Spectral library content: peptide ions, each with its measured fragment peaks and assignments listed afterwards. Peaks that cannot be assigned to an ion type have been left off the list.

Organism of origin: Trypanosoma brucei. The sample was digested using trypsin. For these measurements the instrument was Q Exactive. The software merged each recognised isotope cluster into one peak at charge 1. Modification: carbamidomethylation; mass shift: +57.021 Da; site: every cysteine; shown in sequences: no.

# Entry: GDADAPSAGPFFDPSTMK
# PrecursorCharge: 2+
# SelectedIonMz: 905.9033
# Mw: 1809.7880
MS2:
120.081:0.08 (imm F)
129.102:0.21 (y1-H2O)
130.087:0.07 (y1-NH3)
147.113:0.25 (y1)
173.055:0.05 (b2)
244.093:0.25 (b3)
278.151:0.06 (y2)
313.152:0.05 (internal PSAG)
341.110:0.07 (b4-H2O)
359.119:0.32 (b4)
430.158:0.21 (b5)
507.224:0.04 (internal PFFD)
563.288:1.00 (y5)
678.308:0.09 (y6)
682.331:0.14 (y13-H2O²⁺)
1069.487:0.26 (y9)
1126.516:0.46 (y10)
1197.555:0.07 (y11)
1284.578:0.18 (y12)
1381.645:0.72 (y13)
Match probability: 99%

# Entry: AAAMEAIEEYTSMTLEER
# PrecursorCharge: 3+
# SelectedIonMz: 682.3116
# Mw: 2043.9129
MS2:
102.055:0.21 (imm E)
104.054:0.30 (imm M)
115.087:0.27 (a2)
136.076:0.82 (imm Y)
143.082:0.44 (b2)
157.134:0.09 (internal AI-CO)
175.091:0.13 (internal AM-CO)
175.119:0.39 (y1)
185.129:0.11 (internal AI)
187.145:0.11 (internal TL-CO)
201.087:0.10 (internal EA)
203.085:0.11 (internal AM)
214.119:0.39 (b3)
215.139:0.16 (internal TL)
243.134:0.11 (internal IE)
259.092:0.10 (internal EE)
261.091:0.11 (internal ME)
304.162:0.36 (y2)
332.128:0.26 (internal AME)
403.163:0.14 (internal AAME)
433.205:0.26 (y3)
474.201:0.13 (b5)
545.239:0.21 (b6)
546.291:0.41 (y4)
647.337:1.00 (y5)
658.326:0.20 (b7)
760.374:0.09 (y6-H2O)
778.377:0.59 (y6)
787.363:0.08 (b8)
865.408:0.87 (y7)
916.402:0.10 (b9)
948.442:0.08 (y8-H2O)
966.461:0.58 (y8)
1129.529:0.14 (y9)
Match probability: 99%

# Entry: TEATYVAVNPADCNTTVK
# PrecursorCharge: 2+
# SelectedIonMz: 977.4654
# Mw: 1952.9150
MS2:
129.103:0.04 (y1-H2O)
136.076:0.14 (imm Y)
147.113:0.05 (y1)
203.103:0.04 (a2)
231.097:0.24 (b2)
284.124:0.12 (b3-H2O)
302.134:0.17 (b3)
385.171:0.21 (b4-H2O)
403.182:0.11 (b4)
435.224:0.11 (internal ATYV)
538.251:0.05 (a5)
548.234:0.23 (b5-H2O)
566.244:0.05 (b5)
647.302:0.11 (b6-H2O)
718.346:0.26 (b7-H2O)
722.350:0.21 (y6)
835.419:0.10 (b8)
1005.468:1.00 (y9)
1119.510:0.54 (y10)
1218.580:0.32 (y11)
1289.617:0.63 (y12)
1388.684:0.20 (y13)
Match probability: 99%